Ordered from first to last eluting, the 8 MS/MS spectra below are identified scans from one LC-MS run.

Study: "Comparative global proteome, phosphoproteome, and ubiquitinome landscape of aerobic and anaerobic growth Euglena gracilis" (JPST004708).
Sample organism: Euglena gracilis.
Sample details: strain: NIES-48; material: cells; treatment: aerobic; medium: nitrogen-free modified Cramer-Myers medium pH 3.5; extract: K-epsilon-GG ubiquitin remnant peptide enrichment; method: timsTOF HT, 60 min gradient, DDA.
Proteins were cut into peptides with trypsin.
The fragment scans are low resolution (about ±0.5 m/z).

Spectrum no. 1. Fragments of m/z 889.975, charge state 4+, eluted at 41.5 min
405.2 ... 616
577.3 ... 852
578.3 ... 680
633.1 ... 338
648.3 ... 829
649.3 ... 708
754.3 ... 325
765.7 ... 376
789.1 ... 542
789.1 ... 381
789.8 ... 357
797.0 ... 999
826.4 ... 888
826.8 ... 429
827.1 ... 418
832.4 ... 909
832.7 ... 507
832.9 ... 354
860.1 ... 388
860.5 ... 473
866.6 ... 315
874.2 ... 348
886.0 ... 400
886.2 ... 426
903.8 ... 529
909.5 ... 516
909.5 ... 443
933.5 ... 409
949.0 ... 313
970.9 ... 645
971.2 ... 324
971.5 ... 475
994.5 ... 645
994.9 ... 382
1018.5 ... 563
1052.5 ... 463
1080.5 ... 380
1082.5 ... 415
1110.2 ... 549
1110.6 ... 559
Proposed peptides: {"TKPHINIGTIGHVDHGKTTLTAAITM(ox)ALAATGNSK": "very likely"}
Assigned peaks:
* 832.4 = y9
* 577.3 = y6
* 648.3 = y7
* 994.5 = b29^3 or y30^3
* 405.2 = y4
* 1110.2 = y33^3
* 903.8 = b17^2
* 1080.5 = y11

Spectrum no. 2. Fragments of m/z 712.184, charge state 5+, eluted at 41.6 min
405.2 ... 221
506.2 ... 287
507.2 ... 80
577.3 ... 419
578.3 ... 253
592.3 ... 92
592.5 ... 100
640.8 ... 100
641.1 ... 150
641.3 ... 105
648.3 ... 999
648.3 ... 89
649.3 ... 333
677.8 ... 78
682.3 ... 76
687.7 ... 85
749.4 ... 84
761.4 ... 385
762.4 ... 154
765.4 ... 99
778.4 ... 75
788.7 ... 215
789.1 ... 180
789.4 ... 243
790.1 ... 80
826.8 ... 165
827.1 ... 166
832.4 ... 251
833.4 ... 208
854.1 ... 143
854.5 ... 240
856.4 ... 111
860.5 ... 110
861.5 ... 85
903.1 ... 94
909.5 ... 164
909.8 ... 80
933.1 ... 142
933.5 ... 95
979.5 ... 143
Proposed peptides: {"TKPHINIGTIGHVDHGKTTLTAAITM(ox)ALAATGNSK": "very likely"}
Assigned peaks:
* 648.3 = y7
* 577.3 = y6
* 761.4 = y8
* 506.2 = y5
* 832.4 = y9
* 405.2 = y4
* 762.4 = y8 M+1
* 979.5 = y10
* 507.2 = y5 M+1

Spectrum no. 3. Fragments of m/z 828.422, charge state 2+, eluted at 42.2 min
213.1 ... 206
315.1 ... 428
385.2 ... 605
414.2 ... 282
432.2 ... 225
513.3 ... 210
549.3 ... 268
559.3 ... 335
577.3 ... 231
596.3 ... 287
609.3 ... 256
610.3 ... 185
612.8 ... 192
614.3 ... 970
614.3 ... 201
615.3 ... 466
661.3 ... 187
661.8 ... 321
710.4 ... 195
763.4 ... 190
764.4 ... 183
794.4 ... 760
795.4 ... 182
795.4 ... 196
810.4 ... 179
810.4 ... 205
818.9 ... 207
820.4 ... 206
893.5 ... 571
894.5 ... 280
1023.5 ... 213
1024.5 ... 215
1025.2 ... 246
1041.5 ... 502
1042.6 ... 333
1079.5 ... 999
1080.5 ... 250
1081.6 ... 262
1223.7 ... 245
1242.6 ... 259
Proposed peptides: {"VLNSYWVNADAIYK": "very likely"}
Assigned peaks:
* 1079.5 = y9
* 794.4 = y7
* 893.5 = y8
* 559.3 = b5-H2O
* 414.2 = b4
* 894.5 = y8 M+1
* 549.3 = a5
* 1242.6 = y10
* 609.3 = y5
* 1080.5 = y9 M+1
* 577.3 = b5
* 213.1 = b2
* 820.4 = parent-NH3^2
* 612.8 = y10-H2O^2
* 763.4 = b6
* 795.4 = y7 M+1

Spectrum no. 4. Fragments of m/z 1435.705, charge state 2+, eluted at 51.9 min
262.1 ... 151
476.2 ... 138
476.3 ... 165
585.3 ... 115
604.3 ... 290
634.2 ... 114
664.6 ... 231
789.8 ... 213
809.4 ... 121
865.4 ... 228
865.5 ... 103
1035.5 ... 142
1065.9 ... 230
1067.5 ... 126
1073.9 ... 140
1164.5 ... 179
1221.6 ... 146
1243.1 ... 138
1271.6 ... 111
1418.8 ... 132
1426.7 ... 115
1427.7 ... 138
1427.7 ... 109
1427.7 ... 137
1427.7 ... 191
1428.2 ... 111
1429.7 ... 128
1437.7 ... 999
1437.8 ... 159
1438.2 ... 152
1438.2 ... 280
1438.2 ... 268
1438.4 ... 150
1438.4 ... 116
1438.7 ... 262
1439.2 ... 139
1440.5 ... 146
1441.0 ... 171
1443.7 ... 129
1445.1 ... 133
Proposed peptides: {"NM(ox)ITGTSQADAAVLVIDSTTGGFEAGISK": "very likely"}
Assigned peaks:
* 604.3 = y6
* 865.4 = y9
* 476.3 = b4
* 262.1 = b2
* 1035.5 = b10
* 1067.5 = y11
* 1426.7 = parent-H2O^2
* 634.2 = b6

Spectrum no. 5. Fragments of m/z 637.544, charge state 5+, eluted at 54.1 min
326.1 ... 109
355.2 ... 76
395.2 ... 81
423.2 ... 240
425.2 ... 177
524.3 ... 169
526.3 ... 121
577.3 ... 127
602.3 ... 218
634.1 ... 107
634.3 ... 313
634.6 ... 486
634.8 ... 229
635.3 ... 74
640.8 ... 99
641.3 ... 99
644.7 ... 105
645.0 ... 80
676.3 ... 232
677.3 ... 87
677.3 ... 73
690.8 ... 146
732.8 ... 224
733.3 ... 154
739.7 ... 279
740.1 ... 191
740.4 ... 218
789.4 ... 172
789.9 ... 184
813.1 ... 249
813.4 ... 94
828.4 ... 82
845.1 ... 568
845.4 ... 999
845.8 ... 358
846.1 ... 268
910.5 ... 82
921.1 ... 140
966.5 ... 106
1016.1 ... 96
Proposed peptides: {"EVPVPEPGYGQVLIKIIASGVC(cam)HTDLHVR": "near certain"}
Assigned peaks:
* 845.4 = y23^3
* 813.1 = y22^3
* 676.3 = y12^2
* 732.8 = y13^2
* 740.4 = y6
* 740.1 = b14^2
* 789.9 = y14^2
* 425.2 = b4
* 524.3 = y4
* 326.1 = b3
* 634.1 = parent-H2O^5
* 966.5 = y17^2
* 640.8 = y11^2
* 910.5 = y16^2
* 645.0 = y17^3

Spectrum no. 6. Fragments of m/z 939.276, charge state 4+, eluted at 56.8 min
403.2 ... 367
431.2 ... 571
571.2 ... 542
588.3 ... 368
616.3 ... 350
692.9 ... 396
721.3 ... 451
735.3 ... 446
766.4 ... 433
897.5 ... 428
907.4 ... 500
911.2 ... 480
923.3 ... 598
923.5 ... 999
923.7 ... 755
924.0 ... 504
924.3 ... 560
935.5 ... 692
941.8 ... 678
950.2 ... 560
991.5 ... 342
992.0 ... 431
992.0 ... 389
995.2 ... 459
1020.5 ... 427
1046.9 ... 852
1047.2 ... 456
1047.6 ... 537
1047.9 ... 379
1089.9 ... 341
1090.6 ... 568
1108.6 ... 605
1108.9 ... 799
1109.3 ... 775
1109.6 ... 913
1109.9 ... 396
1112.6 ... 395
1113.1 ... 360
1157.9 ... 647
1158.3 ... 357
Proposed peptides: {"IGLFGGAGVGKTVLIM(ox)ELINNIAKAHGGVSVFGGVGER": "very likely"}
Assigned peaks:
* 1108.9 = y34^3
* 431.2 = b4
* 907.4 = y9
* 995.2 = y29^3
* 1047.2 = y31^3
* 721.3 = y7
* 1112.6 = y22^2
* 616.3 = b7
* 991.5 = y20^2
* 1089.9 = y33^3

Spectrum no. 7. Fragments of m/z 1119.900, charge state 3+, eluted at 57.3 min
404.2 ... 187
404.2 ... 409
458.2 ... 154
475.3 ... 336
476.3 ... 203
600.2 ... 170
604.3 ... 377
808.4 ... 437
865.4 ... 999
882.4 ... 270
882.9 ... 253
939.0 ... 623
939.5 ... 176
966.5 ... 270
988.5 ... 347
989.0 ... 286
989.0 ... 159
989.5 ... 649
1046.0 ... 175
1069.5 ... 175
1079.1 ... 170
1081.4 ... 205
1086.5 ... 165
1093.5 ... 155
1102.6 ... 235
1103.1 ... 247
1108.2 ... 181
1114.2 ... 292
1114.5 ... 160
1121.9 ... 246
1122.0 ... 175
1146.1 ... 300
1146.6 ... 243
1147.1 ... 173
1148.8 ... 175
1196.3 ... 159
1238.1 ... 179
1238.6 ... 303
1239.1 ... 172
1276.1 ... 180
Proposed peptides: {"DFIKNMITGTSQADAAVLVIDSTTGGFEAGISK": "very likely"}
Assigned peaks:
* 865.4 = y9
* 939.0 = b18^2
* 808.4 = y8
* 404.2 = y4
* 604.3 = y6
* 988.5 = b19^2
* 475.3 = y5
* 1146.1 = b22^2
* 1114.2 = parent-H2O^3
* 966.5 = y10
* 882.4 = b17^2
* 1103.1 = b21^2
* 1238.1 = b24-H2O^2
* 600.2 = b5-H2O
* 1093.5 = a10 or b21-H2O^2
* 458.2 = y5-NH3

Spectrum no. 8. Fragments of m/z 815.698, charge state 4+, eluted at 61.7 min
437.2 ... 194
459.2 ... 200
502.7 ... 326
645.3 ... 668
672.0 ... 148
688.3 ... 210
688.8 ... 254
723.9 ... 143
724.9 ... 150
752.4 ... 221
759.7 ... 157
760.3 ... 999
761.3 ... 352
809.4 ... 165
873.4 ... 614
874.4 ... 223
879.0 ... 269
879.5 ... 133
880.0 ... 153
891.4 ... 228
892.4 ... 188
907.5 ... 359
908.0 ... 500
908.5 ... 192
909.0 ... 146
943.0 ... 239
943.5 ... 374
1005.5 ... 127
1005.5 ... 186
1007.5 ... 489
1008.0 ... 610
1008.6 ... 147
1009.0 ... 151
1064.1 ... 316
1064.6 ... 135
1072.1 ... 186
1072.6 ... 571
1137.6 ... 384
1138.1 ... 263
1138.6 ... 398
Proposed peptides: {"QISKDYGVLIEEAGIALRGLFIIDGEGNIR": "very likely"}
Assigned peaks:
* 760.3 = y7
* 645.3 = y6
* 873.4 = y8
* 1072.6 = y20^2
* 908.0 = y17^2
* 1007.5 = y19^2 or b19^2
* 1137.6 = b21^2
* 943.5 = y18^2
* 761.3 = y7 M+1
* 502.7 = b9^2
* 1064.1 = b20^2
* 879.0 = y16^2
* 688.8 = b12^2
* 891.4 = b8
* 752.4 = b14^2
* 459.2 = y4
* 437.2 = y8^2 or b8-H2O^2
* 809.4 = b15^2
* 672.0 = y19^3 or b19^3
* 723.9 = b13^2